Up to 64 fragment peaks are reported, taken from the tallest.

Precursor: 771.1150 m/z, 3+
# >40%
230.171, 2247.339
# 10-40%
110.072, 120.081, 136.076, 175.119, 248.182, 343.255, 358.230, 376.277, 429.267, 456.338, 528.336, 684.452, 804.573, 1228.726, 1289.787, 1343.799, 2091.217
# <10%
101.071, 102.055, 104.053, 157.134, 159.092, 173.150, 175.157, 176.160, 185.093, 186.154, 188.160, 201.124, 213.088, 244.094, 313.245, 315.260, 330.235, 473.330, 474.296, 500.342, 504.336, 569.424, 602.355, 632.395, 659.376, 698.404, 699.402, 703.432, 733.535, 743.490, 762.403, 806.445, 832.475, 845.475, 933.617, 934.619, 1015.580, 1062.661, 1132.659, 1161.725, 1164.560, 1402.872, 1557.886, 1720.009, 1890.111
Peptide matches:
1. [TMT6plex]-QAVSM[Oxidation]FLGAVEEAK[TMT6plex]K[TMT6plex] (99%)
Intensity explained: 46%
Protein's organism: Homo sapiens
Identified fragments:
Q immonium	101.071
E immonium	102.055
M immonium	104.053
F immonium	120.081
cleaved tag	230.171
a1	330.235
b1	358.230
y1	376.277
b2	429.267
a3	500.342
b3	528.336
b5-CH4SO	698.404
y2	733.535
b5	762.403
y3	804.573
b6-CH4SO	845.475
y4	933.617
y4 M+1	934.619
b8-CH4SO	1015.580
y5	1062.661
y6	1161.725
y8	1289.787
y9	1402.872
y12-CH4SO	1720.009
y14-CH4SO	1890.111

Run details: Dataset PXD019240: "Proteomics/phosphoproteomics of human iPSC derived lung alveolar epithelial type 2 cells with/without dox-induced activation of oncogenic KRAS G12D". The origin of the sample is Homo sapiens. The protein sample was treated with trypsin for digestion. Mass spectrometer: Q Exactive HF-X. Fragments with a clear isotope pattern were recalculated as singly charged ions.